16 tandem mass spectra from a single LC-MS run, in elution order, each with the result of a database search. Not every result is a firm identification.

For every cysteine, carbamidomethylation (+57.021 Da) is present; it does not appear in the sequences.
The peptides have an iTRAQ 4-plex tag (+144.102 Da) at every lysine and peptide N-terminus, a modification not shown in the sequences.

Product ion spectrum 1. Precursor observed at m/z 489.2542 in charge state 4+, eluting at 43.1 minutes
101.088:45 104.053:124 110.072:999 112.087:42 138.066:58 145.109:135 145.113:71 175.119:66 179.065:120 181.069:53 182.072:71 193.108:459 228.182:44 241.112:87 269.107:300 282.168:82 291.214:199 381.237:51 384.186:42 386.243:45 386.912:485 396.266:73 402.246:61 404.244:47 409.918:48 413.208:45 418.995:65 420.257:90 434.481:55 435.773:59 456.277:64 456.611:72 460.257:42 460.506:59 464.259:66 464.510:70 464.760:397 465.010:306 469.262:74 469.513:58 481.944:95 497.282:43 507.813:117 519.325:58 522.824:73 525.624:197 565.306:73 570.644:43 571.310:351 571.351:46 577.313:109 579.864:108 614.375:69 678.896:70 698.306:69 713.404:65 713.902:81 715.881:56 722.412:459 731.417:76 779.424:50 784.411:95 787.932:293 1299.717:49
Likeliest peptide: HMSES[Phospho]PNRKVEK [0.98]
Modified residues: phosphorylation on S5
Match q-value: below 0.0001
Order taken from the database: S3-S5, P6-R8
Peak assignments: 291.214 y1, 420.257 y2, 519.325 y3, 396.266 y4^2, 579.864 y7^2, 386.912 y7^3, 282.168 b1, 413.208 b2, 402.246 y2-18, 522.824 y6-17^2, 571.351 y7-17^2, 614.375 y8-98^2, 678.896 y9-98^2, 722.412 y10-98^2, 787.932 y11-98^2, 698.306 b5-98, 464.760 precursor-98^4, 104.053 imm. M, 110.072 imm. H, 112.087 imm. R-17, 145.109 tag ion, 465.010 precursor-98^4 iso1

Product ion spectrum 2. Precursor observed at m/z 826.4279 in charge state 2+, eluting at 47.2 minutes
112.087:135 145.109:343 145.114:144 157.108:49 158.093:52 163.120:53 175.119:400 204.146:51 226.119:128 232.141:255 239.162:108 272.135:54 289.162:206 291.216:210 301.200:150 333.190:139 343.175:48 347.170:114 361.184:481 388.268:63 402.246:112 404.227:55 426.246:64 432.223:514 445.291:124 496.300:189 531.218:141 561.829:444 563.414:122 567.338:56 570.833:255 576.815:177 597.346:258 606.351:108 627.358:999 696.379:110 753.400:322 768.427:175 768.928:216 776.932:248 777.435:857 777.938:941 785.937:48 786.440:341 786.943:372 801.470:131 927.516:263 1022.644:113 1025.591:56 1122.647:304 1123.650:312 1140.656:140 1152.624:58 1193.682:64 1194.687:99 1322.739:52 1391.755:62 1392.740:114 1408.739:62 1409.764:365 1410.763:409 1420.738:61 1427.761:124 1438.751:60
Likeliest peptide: SEAPKGS[Phospho]PQINR [0.99]
Modified residues: phosphorylation on S7
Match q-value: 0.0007
Order taken from the database: P4-K5, G6-S7, P8-Q9
Peak assignments: 175.119 y1, 289.162 y2, 402.246 y3, 627.358 y5, 232.141 b1, 361.184 b2, 432.223 b3, 801.470 b5, 157.108 y1-18, 158.093 y1-17, 272.135 y2-17, 696.379 y6-98, 753.400 y7-98, 1025.591 y8-98, 1122.647 y9-98, 561.829 y9-98^2, 1193.682 y10-98, 597.346 y10-98^2, 1322.739 y11-98, 343.175 b2-18, 927.516 b7-98, 1152.624 b9-98, 576.815 b9-98^2, 204.146 a1, 333.190 a2, 404.227 a3, 777.435 precursor-98^2, 226.119 internal PQ, 112.087 imm. R-17, 145.109 tag ion, 777.938 precursor-98^2 iso1, 1123.650 y9-98 iso1

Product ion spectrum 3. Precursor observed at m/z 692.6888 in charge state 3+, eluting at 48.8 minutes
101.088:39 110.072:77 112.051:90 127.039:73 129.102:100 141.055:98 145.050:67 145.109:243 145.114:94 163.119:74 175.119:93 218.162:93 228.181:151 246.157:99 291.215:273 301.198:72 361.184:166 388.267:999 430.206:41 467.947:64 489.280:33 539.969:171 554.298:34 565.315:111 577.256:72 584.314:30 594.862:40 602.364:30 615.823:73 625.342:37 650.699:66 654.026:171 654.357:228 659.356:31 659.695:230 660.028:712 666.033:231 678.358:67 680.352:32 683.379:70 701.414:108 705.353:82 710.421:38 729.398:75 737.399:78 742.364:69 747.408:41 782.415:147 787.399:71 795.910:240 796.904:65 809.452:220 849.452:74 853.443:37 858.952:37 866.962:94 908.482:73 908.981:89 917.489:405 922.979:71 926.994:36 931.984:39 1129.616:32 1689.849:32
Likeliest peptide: TDSEKPFRGSQS[Phospho]PK [0.95]
Modified residues: phosphorylation on S12
Order taken from the database: S3-E4, P6-R8, G9-S12
Peak assignments: 291.215 y1, 388.267 y2, 246.157 b1, 361.184 b2, 577.256 b4, 849.452 b5, 625.342 b8^2, 729.398 y6-98, 1129.616 y9-98, 565.315 y9-98^2, 701.414 y10-98^2, 809.452 y12-98^2, 866.962 y13-98^2, 430.206 b3-18, 795.910 b12-98^2, 218.162 a1, 660.028 precursor-98^3, 489.280 internal SEK, 145.109 tag ion

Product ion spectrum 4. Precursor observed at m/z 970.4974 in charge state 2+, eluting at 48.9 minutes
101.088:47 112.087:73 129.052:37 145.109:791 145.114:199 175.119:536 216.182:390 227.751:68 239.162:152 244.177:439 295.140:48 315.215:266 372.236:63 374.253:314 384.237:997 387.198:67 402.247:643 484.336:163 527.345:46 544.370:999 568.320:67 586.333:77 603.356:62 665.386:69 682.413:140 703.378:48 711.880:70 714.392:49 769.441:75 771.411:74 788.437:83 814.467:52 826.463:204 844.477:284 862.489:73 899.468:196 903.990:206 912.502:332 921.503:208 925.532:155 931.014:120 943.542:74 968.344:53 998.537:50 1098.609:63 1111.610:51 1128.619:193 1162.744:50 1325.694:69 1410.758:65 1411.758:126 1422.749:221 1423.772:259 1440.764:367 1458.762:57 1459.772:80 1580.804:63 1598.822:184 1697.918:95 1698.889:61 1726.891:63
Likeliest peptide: VASPSQGQVGSSS[Phospho]PKR [0.75]; or VASPSQGQVGS[Phospho]SSPKR [0.15]; or VASPSQGQVGSS[Phospho]SPKR [0.10]
The peaks do not settle the modification site.
Peak assignments (top candidate): 175.119 y1, 544.370 y3, 244.177 b1, 315.215 b2, 402.247 b3, 586.333 b5, 714.392 b6, 771.411 b7, 899.468 b8, 998.537 b9, 527.345 y3-17, 844.477 y7-98, 943.542 y8-98, 1128.619 y10-98, 1440.764 y13-98, 1598.822 y15-98, 384.237 b3-18, 568.320 b5-18, 216.182 a1, 374.253 a3, 921.503 precursor-98^2, 112.087 imm. R-17, 145.109 tag ion

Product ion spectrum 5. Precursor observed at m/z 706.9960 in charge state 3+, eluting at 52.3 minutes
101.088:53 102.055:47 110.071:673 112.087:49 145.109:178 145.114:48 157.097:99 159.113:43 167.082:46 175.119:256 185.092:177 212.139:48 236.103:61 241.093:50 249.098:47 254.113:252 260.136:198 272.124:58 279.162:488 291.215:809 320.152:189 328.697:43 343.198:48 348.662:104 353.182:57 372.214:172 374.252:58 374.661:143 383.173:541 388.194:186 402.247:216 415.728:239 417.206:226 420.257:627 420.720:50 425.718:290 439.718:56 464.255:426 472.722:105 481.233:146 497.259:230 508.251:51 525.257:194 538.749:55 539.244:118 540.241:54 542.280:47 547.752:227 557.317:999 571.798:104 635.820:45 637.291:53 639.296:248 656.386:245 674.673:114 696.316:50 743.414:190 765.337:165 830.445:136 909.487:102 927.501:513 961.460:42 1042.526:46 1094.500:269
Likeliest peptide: DQHNGS[Phospho]LTDPSSVHEK [0.98]
Modified residues: phosphorylation on S6
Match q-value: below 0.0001
Order taken from the database: S6-T8
Peak assignments: 291.215 y1, 420.257 y2, 557.317 y3, 279.162 y3^2, 656.386 y4, 328.697 y4^2, 743.414 y5, 372.214 y5^2, 830.445 y6, 415.728 y6^2, 927.501 y7, 464.255 y7^2, 1042.526 y8, 260.136 b1, 388.194 b2, 525.257 b3, 639.296 b4, 320.152 b4^2, 696.316 b5, 348.662 b5^2, 402.247 y2-18, 909.487 y7-18, 765.337 b6-98, 383.173 b6-98^2, 439.718 b7-98^2, 1094.500 b9-98, 547.752 b9-98^2, 497.259 a3, 157.097 internal PS-28, 167.082 internal PS-18, 185.092 internal PS, 254.113 internal PSS-18, 272.124 internal PSS, 508.251 internal PSSVH, 637.291 internal PSSVHE, 102.055 imm. E, 110.071 imm. H, 145.109 tag ion

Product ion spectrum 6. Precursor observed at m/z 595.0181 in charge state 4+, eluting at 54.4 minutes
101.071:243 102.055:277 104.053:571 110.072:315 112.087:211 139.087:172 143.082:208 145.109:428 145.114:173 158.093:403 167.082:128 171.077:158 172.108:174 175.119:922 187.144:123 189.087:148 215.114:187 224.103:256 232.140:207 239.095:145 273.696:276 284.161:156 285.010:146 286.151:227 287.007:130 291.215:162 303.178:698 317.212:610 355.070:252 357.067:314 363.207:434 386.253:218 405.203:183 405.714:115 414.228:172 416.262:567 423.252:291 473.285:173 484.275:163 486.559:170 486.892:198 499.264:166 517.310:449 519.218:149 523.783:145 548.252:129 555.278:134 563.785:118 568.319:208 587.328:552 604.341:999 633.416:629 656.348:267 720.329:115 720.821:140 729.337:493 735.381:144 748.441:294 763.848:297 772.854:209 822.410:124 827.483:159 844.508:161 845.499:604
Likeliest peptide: RNS[Phospho]YRGHESEDSMSTLAGR [0.99]
Modified residues: phosphorylation on S3
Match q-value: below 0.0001
Order taken from the database: R1-H7, E8-D11
Peak assignments: 175.119 y1, 232.140 y2, 303.178 y3, 416.262 y4, 517.310 y5, 604.341 y6, 735.381 y7, 822.410 y8, 548.252 b7^2, 519.218 b11^3, 158.093 y1-17, 215.114 y2-17, 286.151 y3-17, 484.275 b3-98, 499.264 b7-98^2, 563.785 b8-98^2, 729.337 b11-98^2, 772.854 b12-98^2, 171.077 internal ST-18, 189.087 internal ST, 102.055 imm. E, 104.053 imm. M, 110.072 imm. H, 112.087 imm. R-17, 145.109 tag ion

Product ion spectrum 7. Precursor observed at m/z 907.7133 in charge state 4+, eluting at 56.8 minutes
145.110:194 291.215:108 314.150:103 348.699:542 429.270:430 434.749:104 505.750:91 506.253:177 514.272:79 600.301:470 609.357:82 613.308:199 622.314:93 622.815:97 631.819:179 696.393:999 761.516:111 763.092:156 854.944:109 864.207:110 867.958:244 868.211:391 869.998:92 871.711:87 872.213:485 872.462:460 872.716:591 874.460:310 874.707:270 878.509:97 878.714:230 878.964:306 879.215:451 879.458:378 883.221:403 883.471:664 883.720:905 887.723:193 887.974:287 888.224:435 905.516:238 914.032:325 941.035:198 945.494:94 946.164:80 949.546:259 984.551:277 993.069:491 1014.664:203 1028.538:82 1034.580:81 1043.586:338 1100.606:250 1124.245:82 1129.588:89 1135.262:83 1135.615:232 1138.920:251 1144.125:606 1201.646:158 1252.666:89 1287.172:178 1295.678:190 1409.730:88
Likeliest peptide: QRPTS[Phospho]PFSTDSNTSAAQNQSQRPRPTKK [0.90]; or QRPT[Phospho]SPFSTDSNTSAAQNQSQRPRPTKK [0.10]
The peaks do not settle the modification site.
Modified residues: phosphorylation on S5
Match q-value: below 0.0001
Order taken from the database: Q1-R2, P3-S5, P6-F7, S8-T9, Q17-R22, P23-R24, P25-K27
Peak assignments (top candidate): 291.215 y1, 761.516 y4, 1014.664 y6, 878.509 y12^2, 914.032 y13^2, 949.546 y14^2, 993.069 y15^2, 1043.586 y16^2, 1100.606 y17^2, 1144.125 y18^2, 763.092 y18^3, 1201.646 y19^2, 1295.678 y21^2, 945.494 y23^3, 429.270 b2, 869.998 y12-17^2, 905.516 y13-17^2, 941.035 y14-17^2, 984.551 y15-17^2, 1034.580 y16-18^2, 1135.615 y18-17^2, 1287.172 y21-17^2, 609.357 b4-18, 696.393 b5-98, 348.699 b5-98^2, 514.272 b8-98^2, 622.314 b10-98^2, 883.221 precursor-98^4, 145.110 tag ion, 622.815 b10-98^2 iso1, 883.471 precursor-98^4 iso1, 883.720 precursor-98^4 iso2

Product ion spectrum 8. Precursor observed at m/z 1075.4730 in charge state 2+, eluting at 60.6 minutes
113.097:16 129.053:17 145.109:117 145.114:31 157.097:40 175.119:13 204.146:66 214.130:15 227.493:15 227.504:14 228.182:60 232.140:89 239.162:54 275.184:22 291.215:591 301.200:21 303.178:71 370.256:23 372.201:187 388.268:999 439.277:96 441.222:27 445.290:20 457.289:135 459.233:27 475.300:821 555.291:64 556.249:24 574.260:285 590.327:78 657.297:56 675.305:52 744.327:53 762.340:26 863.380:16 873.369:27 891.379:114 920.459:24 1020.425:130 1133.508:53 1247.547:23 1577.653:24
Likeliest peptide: SAS[Phospho]SDTSEELNSQDSPK [0.85]; or SASS[Phospho]DTSEELNSQDSPK [0.10]
The peaks do not settle the modification site.
Modified residues: phosphorylation on S3
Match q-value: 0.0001
Order taken from the database: S3-Q13
Peak assignments (top candidate): 291.215 y1, 388.268 y2, 475.300 y3, 590.327 y4, 232.140 b1, 303.178 b2, 370.256 y2-18, 457.289 y3-18, 372.201 b3-98, 459.233 b4-98, 574.260 b5-98, 675.305 b6-98, 762.340 b7-98, 891.379 b8-98, 1020.425 b9-98, 1133.508 b10-98, 1247.547 b11-98, 204.146 a1, 275.184 a2, 145.109 tag ion

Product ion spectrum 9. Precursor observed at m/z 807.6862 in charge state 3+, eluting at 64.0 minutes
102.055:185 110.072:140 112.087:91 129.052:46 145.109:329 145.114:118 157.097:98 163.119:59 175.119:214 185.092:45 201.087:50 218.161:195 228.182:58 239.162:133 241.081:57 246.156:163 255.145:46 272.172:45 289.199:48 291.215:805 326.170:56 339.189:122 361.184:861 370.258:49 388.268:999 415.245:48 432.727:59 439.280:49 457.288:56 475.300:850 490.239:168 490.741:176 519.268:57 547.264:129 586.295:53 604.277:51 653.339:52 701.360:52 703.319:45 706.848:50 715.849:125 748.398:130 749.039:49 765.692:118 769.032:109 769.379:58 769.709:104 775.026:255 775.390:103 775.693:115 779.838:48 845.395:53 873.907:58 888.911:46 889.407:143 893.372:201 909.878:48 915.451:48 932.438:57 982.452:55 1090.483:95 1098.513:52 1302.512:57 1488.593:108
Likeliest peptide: TDWSSGDASRPSS[Phospho]DSADSPK [0.70]; or TDWSSGDASRPS[Phospho]SDSADSPK [0.25]
The peaks do not settle the modification site.
Peak assignments (top candidate): 291.215 y1, 388.268 y2, 475.300 y3, 748.398 y6, 246.156 b1, 361.184 b2, 547.264 b3, 893.372 b7, 604.277 b10^2, 370.258 y2-18, 457.288 y3-18, 932.438 y8-98, 715.849 y13-98^2, 845.395 y16-98^2, 888.911 y17-98^2, 703.319 b5-18, 218.161 a1, 519.268 a3, 775.026 precursor-98^3, 157.097 internal PS-28, 185.092 internal PS, 112.087 imm. R-17, 145.109 tag ion

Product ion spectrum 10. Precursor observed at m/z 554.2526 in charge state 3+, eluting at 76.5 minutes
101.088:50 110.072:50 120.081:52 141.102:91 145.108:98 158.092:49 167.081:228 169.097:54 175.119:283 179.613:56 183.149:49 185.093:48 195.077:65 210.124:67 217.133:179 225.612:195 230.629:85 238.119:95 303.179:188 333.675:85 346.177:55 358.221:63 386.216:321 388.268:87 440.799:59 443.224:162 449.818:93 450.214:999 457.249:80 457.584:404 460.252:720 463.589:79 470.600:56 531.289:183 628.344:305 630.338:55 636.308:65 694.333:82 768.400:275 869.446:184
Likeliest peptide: SAM[Oxidation]PFTAS[Phospho]PAPSTR [0.90]
Modified residues: oxidation on M3 and phosphorylation on S8
Order taken from the database: S1-A2, P4-F5, T6-S8, P11-T13
Peak assignments: 175.119 y1, 460.252 y4, 230.629 y4^2, 531.289 y5, 628.344 y6, 303.179 b2, 450.214 b3, 694.333 b5, 158.092 y1-17, 443.224 y4-17, 768.400 y8-98, 869.446 y9-98, 386.216 b3-64, 630.338 b5-64, 141.102 internal PA-28, 167.081 internal PS-18, 169.097 internal PA, 185.093 internal PS, 346.177 internal PFT, 120.081 imm. F, 145.108 tag ion

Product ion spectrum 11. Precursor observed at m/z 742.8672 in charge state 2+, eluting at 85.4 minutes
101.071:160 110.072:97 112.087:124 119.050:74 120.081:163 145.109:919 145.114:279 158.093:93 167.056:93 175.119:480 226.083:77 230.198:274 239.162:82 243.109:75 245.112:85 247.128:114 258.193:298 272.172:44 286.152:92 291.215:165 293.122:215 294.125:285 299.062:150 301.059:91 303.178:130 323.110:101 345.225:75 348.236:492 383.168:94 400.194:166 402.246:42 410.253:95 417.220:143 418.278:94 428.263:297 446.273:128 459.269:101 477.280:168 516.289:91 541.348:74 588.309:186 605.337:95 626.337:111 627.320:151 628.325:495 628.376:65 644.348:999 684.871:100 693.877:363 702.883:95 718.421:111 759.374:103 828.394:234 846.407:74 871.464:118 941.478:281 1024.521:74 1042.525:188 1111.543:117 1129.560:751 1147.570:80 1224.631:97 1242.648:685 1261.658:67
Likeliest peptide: LSTLS[Phospho]DQVNQR [0.98]
Modified residues: phosphorylation on S5
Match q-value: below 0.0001
Order taken from the database: L4-S5
Peak assignments: 175.119 y1, 303.178 y2, 417.220 y3, 516.289 y4, 644.348 y5, 759.374 y6, 258.193 b1, 345.225 b2, 446.273 b3, 158.093 y1-17, 286.152 y2-17, 400.194 y3-17, 627.320 y5-17, 828.394 y7-98, 941.478 y8-98, 1042.525 y9-98, 1129.560 y10-98, 428.263 b3-18, 541.348 b4-18, 628.376 b5-98, 871.464 b7-98, 230.198 a1, 418.278 a3, 693.877 precursor-98^2, 243.109 internal NQ, 101.071 imm. Q, 112.087 imm. R-17, 145.109 tag ion

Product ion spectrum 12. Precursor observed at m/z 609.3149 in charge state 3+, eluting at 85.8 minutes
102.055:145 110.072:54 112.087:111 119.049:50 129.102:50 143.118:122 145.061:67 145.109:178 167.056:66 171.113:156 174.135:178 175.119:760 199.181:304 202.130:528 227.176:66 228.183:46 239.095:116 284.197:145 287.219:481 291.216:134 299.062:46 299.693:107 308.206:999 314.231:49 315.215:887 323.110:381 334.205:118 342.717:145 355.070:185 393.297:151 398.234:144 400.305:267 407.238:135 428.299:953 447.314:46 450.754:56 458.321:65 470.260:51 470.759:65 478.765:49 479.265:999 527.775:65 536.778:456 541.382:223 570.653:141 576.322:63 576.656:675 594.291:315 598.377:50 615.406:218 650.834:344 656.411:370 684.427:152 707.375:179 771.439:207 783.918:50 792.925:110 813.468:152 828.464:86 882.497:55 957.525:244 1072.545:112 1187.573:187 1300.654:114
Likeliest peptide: GILLDDGSES[Phospho]PAKR [0.99]
Modified residues: phosphorylation on S10
Order taken from the database: S8-S10, P11-A12
Peak assignments: 175.119 y1, 447.314 y2, 615.406 y4, 308.206 y4^2, 202.130 b1, 315.215 b2, 428.299 b3, 541.382 b4, 656.411 b5, 771.439 b6, 828.464 b7, 598.377 y4-17, 299.693 y4-17^2, 684.427 y5-98, 342.717 y5-98^2, 813.468 y6-98, 407.238 y6-98^2, 450.754 y7-98^2, 957.525 y8-98, 479.265 y8-98^2, 1072.545 y9-98, 536.778 y9-98^2, 1187.573 y10-98, 594.291 y10-98^2, 1300.654 y11-98, 650.834 y11-98^2, 707.375 y12-98^2, 174.135 a1, 287.219 a2, 400.305 a3, 576.656 precursor-98^3, 145.061 internal GS, 199.181 internal IL-28, 227.176 internal IL, 102.055 imm. E, 112.087 imm. R-17, 145.109 tag ion

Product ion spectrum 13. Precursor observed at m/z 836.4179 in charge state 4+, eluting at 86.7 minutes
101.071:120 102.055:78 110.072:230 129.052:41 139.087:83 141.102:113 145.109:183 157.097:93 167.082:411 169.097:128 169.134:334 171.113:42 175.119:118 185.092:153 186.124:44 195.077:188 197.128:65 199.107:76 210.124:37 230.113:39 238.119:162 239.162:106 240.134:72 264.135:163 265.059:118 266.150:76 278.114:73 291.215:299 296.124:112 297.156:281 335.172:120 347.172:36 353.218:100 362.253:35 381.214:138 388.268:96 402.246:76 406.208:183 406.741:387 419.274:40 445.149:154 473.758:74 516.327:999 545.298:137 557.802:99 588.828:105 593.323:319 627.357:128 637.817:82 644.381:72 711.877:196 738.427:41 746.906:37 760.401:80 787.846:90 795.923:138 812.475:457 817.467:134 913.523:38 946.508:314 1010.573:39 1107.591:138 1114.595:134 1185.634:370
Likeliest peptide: AAEEKEPAAPAS[Phospho]PAPSPVPS[Phospho]PTPAQPQK [0.95]
Modified residues: phosphorylation on S12 and phosphorylation on S20
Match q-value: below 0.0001
Order taken from the database: A1-K5, P7-A8, P10-V18, P19-S20, P23-A24
Peak assignments: 291.215 y1, 419.274 y2, 516.327 y3, 644.381 y4, 812.475 y6, 406.741 y6^2, 913.523 y7, 1010.573 y8, 637.817 y10^2, 817.467 b5, 946.508 b6, 473.758 b6^2, 1114.595 b8, 557.802 b8^2, 1185.634 b9, 593.323 b9^2, 402.246 y2-17, 627.357 y4-17, 588.828 y10-98^2, 711.877 b12-98^2, 760.401 b13-98^2, 795.923 b14-98^2, 141.102 internal PA-28, 157.097 internal PS-28, 167.082 internal PS-18, 169.097 internal PA, 169.134 internal PV-28, 171.113 internal PT-28, 185.092 internal PS, 197.128 internal PV, 199.107 internal PT, 240.134 internal PAA, 265.059 internal S[Phospho]P, 266.150 internal PAP, 297.156 internal PAQ, 381.214 internal PSPV, 101.071 imm. Q, 102.055 imm. E, 145.109 tag ion

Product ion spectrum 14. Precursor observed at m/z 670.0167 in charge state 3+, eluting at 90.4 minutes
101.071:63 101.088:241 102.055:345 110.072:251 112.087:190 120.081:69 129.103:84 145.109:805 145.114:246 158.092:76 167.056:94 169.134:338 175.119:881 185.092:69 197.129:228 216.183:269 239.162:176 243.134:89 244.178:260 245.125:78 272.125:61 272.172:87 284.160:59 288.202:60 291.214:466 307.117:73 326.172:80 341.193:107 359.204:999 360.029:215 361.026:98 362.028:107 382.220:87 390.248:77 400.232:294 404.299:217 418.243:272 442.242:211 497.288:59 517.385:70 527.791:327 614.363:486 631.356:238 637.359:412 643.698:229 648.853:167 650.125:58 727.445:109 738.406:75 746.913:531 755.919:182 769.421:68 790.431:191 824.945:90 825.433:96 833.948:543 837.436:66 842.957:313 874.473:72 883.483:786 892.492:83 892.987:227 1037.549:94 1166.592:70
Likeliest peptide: VSSPVLETVQQRT[Phospho]PSR [0.98]
Modified residues: phosphorylation on T13
Order taken from the database: P4-V5, E7-T13, P14-S15
Peak assignments: 175.119 y1, 359.204 y3, 244.178 b1, 418.243 b3, 614.363 b5, 727.445 b6, 158.092 y1-17, 245.125 y2-17, 341.193 y3-18, 442.242 y4-98, 527.791 y9-98^2, 648.853 y11-98^2, 746.913 y13-98^2, 790.431 y14-98^2, 833.948 y15-98^2, 400.232 b3-18, 497.288 b4-18, 216.183 a1, 390.248 a3, 637.359 precursor-98^3, 169.134 internal PV-28, 185.092 internal SP, 197.129 internal PV, 243.134 internal LE, 272.125 internal SSP, 284.160 internal SPV, 101.071 imm. Q, 102.055 imm. E, 112.087 imm. R-17, 145.109 tag ion

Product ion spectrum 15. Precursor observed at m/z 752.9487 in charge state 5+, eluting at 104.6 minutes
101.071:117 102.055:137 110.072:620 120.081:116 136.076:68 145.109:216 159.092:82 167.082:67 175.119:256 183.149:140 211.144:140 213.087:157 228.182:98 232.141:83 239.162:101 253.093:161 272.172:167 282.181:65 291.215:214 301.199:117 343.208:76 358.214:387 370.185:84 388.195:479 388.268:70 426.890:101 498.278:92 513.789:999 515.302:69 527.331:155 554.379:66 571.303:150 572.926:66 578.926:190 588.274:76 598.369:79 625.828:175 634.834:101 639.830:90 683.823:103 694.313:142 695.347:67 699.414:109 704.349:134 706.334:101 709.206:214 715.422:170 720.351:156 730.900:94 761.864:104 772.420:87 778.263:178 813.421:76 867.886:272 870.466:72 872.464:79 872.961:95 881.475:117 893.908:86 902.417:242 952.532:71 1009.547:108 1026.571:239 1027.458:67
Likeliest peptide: SSS[Phospho]PTSHWKPLAPDPS[Phospho]DDEHDPVDSISRPR [0.65]; or SS[Phospho]SPTSHWKPLAPDPS[Phospho]DDEHDPVDSISRPR [0.15]
The peaks do not settle the modification site.
Peak assignments (top candidate): 175.119 y1, 272.172 y2, 515.302 y4, 715.422 y6, 358.214 y6^2, 1026.571 y9, 513.789 y9^2, 571.303 y10^2, 639.830 y11^2, 426.890 y11^3, 704.349 y12^2, 761.864 y13^2, 232.141 b1, 683.823 b9^2, 498.278 y4-17, 813.421 y7-17, 1009.547 y9-17, 695.347 y12-18^2, 902.417 y16-98^2, 388.195 b3-98, 634.834 b9-98^2, 183.149 internal PL-28, 211.144 internal PL, 213.087 internal PD, 253.093 internal HD, 282.181 internal PLA, 554.379 internal KPLA, 881.475 internal PTSHWK, 102.055 imm. E, 110.072 imm. H, 159.092 imm. W, 145.109 tag ion

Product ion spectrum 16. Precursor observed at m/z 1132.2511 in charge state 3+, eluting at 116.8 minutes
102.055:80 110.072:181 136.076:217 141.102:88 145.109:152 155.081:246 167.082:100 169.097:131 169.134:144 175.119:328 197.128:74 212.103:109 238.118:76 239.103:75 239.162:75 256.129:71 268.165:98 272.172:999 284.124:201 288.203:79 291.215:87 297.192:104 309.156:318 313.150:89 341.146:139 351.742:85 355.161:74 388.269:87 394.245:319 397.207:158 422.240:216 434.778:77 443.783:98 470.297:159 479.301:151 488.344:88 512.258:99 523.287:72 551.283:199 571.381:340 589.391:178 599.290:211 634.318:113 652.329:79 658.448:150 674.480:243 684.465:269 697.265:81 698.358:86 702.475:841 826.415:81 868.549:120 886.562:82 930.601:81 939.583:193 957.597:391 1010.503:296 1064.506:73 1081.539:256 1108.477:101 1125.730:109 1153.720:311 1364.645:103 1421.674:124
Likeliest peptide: KATLPSAPVPGPGLETAGPADAPSGAVSGGGS[Phospho]PR [0.90]
Modified residues: phosphorylation on S32
Order taken from the database: K1-A2, P5-S6, P8-V9, P10-A22, P23-V27, S28-S32
Peak assignments: 175.119 y1, 272.172 y2, 697.265 y7, 1108.477 y12, 488.344 b2, 589.391 b3, 702.475 b4, 351.742 b4^2, 886.562 b6, 443.783 b6^2, 957.597 b7, 479.301 b7^2, 1153.720 b9, 512.258 y6-98, 599.290 y7-98, 698.358 y8-98, 826.415 y10-98, 1010.503 y12-98, 1081.539 y13-98, 1364.645 y16-98, 1421.674 y17-98, 571.381 b3-18, 684.465 b4-18, 868.549 b6-18, 434.778 b6-18^2, 939.583 b7-18, 470.297 b7-18^2, 674.480 a4, 1125.730 a9, 141.102 internal AP-28, 155.081 internal PG, 169.097 internal AP, 169.134 internal PV-28, 197.128 internal PV, 212.103 internal GPG, 238.118 internal PSA-18, 256.129 internal PSA, 268.165 internal APV, 284.124 internal PAD, 309.156 internal PGPG, 313.150 internal APSG, 341.146 internal GPAD, 355.161 internal PADA, 397.207 internal PGLE, 422.240 internal PGPGL, 551.283 internal PGPGLE, 102.055 imm. E, 145.109 tag ion

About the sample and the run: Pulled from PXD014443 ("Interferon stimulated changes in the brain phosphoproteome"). The sample is from Mus musculus. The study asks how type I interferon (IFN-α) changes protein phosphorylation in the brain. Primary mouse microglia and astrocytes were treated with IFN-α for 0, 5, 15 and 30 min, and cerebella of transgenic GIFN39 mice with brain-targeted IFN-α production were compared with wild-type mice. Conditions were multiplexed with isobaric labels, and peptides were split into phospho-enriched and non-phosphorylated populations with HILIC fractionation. The sample: material: primary astrocytes; extract: singly phosphorylated peptides; fraction: 2. The digesting enzyme was trypsin. Which instrument? Q Exactive.